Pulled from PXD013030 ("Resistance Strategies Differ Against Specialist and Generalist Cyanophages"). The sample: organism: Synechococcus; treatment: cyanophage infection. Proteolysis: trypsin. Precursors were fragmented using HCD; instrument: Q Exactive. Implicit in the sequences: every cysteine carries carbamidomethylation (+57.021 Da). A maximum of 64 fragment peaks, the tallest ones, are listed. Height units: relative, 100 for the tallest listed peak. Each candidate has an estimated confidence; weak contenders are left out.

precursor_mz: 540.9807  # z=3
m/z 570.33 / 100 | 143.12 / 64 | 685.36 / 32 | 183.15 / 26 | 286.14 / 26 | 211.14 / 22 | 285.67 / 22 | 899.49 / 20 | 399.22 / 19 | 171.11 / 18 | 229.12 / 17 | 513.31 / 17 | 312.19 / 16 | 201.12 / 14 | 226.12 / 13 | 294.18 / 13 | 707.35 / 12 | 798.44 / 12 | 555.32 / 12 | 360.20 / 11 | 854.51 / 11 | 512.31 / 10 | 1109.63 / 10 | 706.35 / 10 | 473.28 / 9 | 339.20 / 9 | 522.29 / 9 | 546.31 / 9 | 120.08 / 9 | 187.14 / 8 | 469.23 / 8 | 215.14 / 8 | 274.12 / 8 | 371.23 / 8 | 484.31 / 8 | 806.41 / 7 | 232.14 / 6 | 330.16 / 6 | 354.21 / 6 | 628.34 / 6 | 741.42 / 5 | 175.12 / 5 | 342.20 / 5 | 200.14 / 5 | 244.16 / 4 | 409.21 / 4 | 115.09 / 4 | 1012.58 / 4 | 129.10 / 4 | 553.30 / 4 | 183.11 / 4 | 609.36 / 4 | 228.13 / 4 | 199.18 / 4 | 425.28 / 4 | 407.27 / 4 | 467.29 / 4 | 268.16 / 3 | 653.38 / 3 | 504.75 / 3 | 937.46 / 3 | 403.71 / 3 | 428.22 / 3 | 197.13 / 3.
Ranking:
#1 GIDLLPLTIDPLQGR, secure, 99%
Modifications: none
Chemical formula: C73H125N19O22
Precursor error: -2.7 ppm
Share of listed intensity explained: 76%
Bond coverage: 13 of 14
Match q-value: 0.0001
Annotated peaks:
143.12  a2+
171.11  b2+
175.12  y1+
183.15  int(LP-CO)
187.14  int(LT-CO)
197.13  int(LT-H2O)
201.12  int(ID-CO)
211.14  int(LP)
215.14  int(LT)
229.12  int(ID)
232.14  y2+
285.67  y5++
286.14  b3+
294.18  int(PLT-H2O)
312.19  int(PLT)
330.16  int(TID)
339.20  int(PLQ)
342.20  int(IDL)
360.20  y3+
371.23  a4+
399.22  b4+
425.28  int(LPLT)
473.28  y4+
484.31  a5+
512.31  b5+
546.31  y10-H2O++
553.30  y5-NH3+
555.32  y10++
570.33  y5+
609.36  b6+
685.36  y6+
798.44  y7+
899.49  y8+
1012.58  y9+
1109.63  y10+